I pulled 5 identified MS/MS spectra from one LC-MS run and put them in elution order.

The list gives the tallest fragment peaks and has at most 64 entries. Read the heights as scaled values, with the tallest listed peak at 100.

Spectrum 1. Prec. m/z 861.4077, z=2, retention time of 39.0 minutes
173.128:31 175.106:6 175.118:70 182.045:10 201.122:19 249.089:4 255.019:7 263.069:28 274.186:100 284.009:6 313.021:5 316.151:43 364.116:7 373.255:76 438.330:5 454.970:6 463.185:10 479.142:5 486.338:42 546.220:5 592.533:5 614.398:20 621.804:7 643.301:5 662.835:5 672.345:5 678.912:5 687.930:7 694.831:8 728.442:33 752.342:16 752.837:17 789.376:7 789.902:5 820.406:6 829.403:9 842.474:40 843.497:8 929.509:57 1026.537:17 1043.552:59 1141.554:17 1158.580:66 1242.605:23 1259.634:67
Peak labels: a2 (173.13) | y1 (175.12) | b2 (201.12) | internal-M[Oxidation]T (249.09) | internal-DM[Oxidation] (263.07) | y2 (274.19) | b3 (316.15) | internal-DM[Oxidation]T (364.12) | y3 (373.26) | b4 (463.19) | internal-DM[Oxidation]TD (479.14) | y4 (486.34) | b5-H2O (546.22) | y5 (614.40) | y11-NH3++ (621.80) | y12-H2O++ (694.83) | y6 (728.44) | y13-H2O++ (752.34) | y13-NH3++ (752.84) | precursor-CH4SO++ (829.40) | y7 (842.47) | y8 (929.51) | y9-NH3 (1026.54) | y9 (1043.55) | y10-NH3 (1141.55) | y10 (1158.58) | y11-NH3 (1242.61) | y11 (1259.63)
Rank 1: SLDM[Oxidation]TDNSNNQLVVR - high, 99%
Molecular formula: C68H116N22O28S | Intensity explained: 90%

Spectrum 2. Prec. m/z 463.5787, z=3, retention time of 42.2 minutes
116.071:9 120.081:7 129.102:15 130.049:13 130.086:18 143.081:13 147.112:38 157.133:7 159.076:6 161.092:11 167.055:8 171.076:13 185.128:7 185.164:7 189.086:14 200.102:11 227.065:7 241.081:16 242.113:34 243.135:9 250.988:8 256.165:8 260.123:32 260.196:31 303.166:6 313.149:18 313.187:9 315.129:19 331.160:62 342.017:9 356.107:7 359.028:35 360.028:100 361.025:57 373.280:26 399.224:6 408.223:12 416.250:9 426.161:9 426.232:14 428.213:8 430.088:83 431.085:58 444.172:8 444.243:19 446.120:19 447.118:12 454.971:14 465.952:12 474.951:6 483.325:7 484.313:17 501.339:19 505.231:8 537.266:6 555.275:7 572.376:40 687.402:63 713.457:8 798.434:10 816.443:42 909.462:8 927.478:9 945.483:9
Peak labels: y1-H2O (129.10) | y1-NH3 (130.09) | internal-AA (143.08) | y1 (147.11) | internal-AL-CO (157.13) | a2 (161.09) | b2-H2O (171.08) | internal-AL (185.13) | b2 (189.09) | internal-AQ (200.10) | b3-H2O (242.11) | internal-LE (243.14) | internal-AAL (256.17) | b3 (260.12) | y2 (260.20) | a4 (303.17) | b4-H2O (313.15) | internal-AQI (313.19) | internal-DAQ (315.13) | b4 (331.16) | y3 (373.28) | a5 (416.25) | b5-H2O (426.23) | internal-DAQI (428.21) | internal-EDAQ (444.17) | b5 (444.24) | y4-H2O (483.33) | y4-NH3 (484.31) | y4 (501.34) | b6-H2O (555.28) | y5 (572.38) | y6 (687.40) | y7-H2O (798.43) | y7 (816.44) | y8-H2O (927.48) | y8 (945.48)
Rank 1: STAALEEDAQILK - high, 99%
Molecular formula: C59H101N15O23 | Intensity explained: 55%

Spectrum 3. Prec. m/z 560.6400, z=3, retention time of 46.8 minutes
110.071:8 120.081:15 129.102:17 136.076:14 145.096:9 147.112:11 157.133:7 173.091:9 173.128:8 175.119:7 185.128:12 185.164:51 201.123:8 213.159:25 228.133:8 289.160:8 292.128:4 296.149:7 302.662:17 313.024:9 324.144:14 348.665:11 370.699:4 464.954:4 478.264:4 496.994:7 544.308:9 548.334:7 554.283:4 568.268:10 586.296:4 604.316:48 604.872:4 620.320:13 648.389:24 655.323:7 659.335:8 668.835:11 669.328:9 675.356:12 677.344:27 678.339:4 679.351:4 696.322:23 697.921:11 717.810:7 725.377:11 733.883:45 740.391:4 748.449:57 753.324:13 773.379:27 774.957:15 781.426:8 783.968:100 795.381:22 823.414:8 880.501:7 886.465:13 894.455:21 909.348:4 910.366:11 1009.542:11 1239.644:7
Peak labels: F immonium (120.08) | y1-H2O (129.10) | Y immonium (136.08) | y1 (147.11) | a2 (185.16) | y2-NH3 (201.12) | b2 (213.16) | y4 (478.26) | y10++ (620.32) | y11++ (677.34) | y12++ (733.88) | y6 (781.43) | y7 (880.50) | y8 (1009.54)
Rank 1: LVINTEEVFRPYAK via the M+1 peak - fairly high, 90%
Molecular formula: C78H123N19O22 | Intensity explained: 28%

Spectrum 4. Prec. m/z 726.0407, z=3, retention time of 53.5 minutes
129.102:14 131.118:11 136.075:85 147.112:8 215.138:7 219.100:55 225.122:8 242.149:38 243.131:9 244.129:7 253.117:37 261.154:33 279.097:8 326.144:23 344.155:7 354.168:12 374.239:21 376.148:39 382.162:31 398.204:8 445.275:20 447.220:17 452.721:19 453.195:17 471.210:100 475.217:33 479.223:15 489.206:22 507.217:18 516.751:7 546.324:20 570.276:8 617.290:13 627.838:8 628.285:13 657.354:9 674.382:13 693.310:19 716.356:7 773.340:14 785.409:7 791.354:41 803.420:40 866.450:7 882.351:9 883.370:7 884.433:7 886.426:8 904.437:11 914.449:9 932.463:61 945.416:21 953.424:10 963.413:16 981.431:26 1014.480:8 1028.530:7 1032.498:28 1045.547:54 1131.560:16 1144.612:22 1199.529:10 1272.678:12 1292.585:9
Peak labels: y1-H2O (129.10) | Y immonium (136.08) | y1 (147.11) | internal-LE-CO (215.14) | b2-NH3 (225.12) | b2 (242.15) | internal-LE (243.13) | y2-NH3 (244.13) | y2 (261.15) | internal-DY (279.10) | y3 (374.24) | internal-PDY (376.15) | b4-H2O (398.20) | y4 (445.28) | y5 (546.32) | internal-PDYLQ (617.29) | y11-H2O++ (627.84) | b6 (628.29) | y6-NH3 (657.35) | y6 (674.38) | internal-PDYLQV (716.36) | b7-H2O (773.34) | y7-H2O (785.41) | b7 (791.35) | y7 (803.42) | b8-H2O (886.43) | b8 (904.44) | y8-H2O (914.45) | y8 (932.46) | b9-H2O (1014.48) | y9-NH3 (1028.53) | b9 (1032.50) | y9 (1045.55) | b10 (1131.56) | y10 (1144.61) | y11 (1272.68)
Rank 1: LQSSPDYLQVLEEQTALNK - high, 99%
Molecular formula: C95H154N24O34 | Intensity explained: 56%

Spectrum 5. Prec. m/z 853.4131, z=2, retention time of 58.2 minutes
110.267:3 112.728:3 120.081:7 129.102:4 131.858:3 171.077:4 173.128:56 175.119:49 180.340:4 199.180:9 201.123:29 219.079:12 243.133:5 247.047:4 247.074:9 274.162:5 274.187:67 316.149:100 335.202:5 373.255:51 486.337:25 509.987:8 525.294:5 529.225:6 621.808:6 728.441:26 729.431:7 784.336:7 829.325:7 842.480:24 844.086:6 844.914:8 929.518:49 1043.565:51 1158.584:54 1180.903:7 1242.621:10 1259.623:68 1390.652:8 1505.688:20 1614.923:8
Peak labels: a2 (173.13) | y1 (175.12) | b2 (201.12) | internal-DM-CO (219.08) | internal-DM (247.07) | y2 (274.19) | b3 (316.15) | y3 (373.26) | y4 (486.34) | y11-NH3++ (621.81) | y6 (728.44) | y7 (842.48) | y8 (929.52) | y9 (1043.57) | y10 (1158.58) | y11 (1259.62) | y12 (1390.65) | y13 (1505.69)
Rank 1: SLDMTDNSNNQLVVR - high, 99%
Molecular formula: C68H116N22O27S | Intensity explained: 84%

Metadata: Taxon: Homo sapiens. The digest was prepared with trypsin. Fragmented using HCD.